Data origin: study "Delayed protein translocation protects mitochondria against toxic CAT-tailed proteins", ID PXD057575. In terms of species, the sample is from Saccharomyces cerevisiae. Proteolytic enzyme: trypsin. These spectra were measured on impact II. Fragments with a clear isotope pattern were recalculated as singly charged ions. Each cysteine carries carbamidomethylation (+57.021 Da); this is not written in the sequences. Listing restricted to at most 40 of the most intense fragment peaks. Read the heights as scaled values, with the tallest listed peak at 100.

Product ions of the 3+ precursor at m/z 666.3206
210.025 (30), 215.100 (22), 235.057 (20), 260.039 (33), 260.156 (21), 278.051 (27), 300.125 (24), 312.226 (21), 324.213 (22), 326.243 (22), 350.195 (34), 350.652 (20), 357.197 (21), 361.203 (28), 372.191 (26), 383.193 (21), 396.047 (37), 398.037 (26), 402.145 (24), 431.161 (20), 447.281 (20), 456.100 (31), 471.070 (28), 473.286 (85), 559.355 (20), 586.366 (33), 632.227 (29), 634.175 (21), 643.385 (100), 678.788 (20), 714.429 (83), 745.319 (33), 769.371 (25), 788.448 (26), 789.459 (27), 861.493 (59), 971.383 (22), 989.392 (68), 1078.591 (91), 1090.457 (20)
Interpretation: WSDDQIDEFFAGLLGQR
Estimated confidence: 99%
PTMs: none; Error: +3.7 ppm; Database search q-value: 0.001; Source protein: Protein BFR2 (BFR2, Q06631); Species: Saccharomyces cerevisiae; Neutral mass: 1995.940 Da; Residues the ladder does not order: W1-Q5, D7-E8, L14-R17
Matched peaks:
210.025 30 n/a
215.100 22 n/a
235.057 20 n/a
260.039 33 n/a
260.156 21 n/a
278.051 27 n/a
300.125 24 n/a
312.226 21 n/a
324.213 22 n/a
326.243 22 n/a
350.195 34 n/a
350.652 20 n/a
357.197 21 n/a
361.203 28 n/a
372.191 26 n/a
383.193 21 n/a
396.047 37 n/a
398.037 26 n/a
402.145 24 n/a
431.161 20 n/a
447.281 20 n/a
456.100 31 n/a
471.070 28 n/a
473.286 85 y4
559.355 20 n/a
586.366 33 y5
632.227 29 b5
634.175 21 n/a
643.385 100 y6
678.788 20 n/a
714.429 83 y7
745.319 33 b6
769.371 25 n/a
788.448 26 n/a
789.459 27 n/a
861.493 59 y8
971.383 22 b8-H2O
989.392 68 b8
1078.591 91 n/a
1090.457 20 n/a